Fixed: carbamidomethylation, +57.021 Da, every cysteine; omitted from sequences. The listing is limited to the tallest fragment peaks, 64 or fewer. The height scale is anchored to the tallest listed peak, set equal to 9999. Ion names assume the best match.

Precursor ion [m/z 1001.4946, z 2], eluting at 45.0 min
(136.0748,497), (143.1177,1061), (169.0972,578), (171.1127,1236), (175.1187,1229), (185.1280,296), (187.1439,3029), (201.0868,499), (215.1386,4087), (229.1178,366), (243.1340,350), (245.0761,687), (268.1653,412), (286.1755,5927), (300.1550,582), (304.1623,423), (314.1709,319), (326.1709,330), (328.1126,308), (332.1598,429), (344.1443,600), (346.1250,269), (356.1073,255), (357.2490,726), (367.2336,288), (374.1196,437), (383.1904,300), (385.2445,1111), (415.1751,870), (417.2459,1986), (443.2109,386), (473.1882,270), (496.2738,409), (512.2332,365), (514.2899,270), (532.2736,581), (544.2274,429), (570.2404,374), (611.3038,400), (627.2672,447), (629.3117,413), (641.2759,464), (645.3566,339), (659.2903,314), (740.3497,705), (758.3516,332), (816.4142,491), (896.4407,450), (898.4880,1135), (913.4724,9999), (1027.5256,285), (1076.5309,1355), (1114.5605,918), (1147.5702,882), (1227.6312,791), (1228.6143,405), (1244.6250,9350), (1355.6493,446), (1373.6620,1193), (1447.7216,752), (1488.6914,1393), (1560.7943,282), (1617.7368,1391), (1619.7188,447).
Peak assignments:
175.1187	y1
304.1623	y2
417.2459	y3
532.2736	y4
645.3566	y5
816.4142	y7
913.4724	y8
1076.5309	y9
1147.5702	y10
1244.6250	y11
1373.6620	y12
1488.6914	y13
1617.7368	y14
215.1386	b2
286.1755	b3
385.2445	b4
514.2899	b5
629.3117	b6
758.3516	b7
896.4407	y8-NH3
1355.6493	y12-H2O
268.1653	b3-H2O
367.2336	b4-H2O
496.2738	b5-H2O
611.3038	b6-H2O
740.3497	b7-H2O
187.1439	a2
357.2490	a4
143.1177	internal AV-CO
169.0972	internal PA
171.1127	internal AV
185.1280	internal IA
229.1178	internal VE
243.1340	internal LE
245.0761	internal ED
300.1550	internal AVE
332.1598	internal PAY
344.1443	internal VED
356.1073	internal EDE-H2O
374.1196	internal EDE
473.1882	internal VEDE
136.0748	Y immonium
Putative peptide: TIAVEDEPAYPGNLDLER - 99%
Formula: C87H136N22O32 | Theoretical neutral mass: 2000.9691 Da | Mass error: +2.8 ppm | Matched intensity: 84% | Bonds covered: 15 of 17 | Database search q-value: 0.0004 | Neutral mass: 2000.975 Da | Cleavage: one end was not made by the enzyme | Stretches of unproven order: T1-I2, G12-N13

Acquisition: Enzymatic digestion was performed using trypsin. Mass spectrometer: Q Exactive. Fragmentation method: HCD.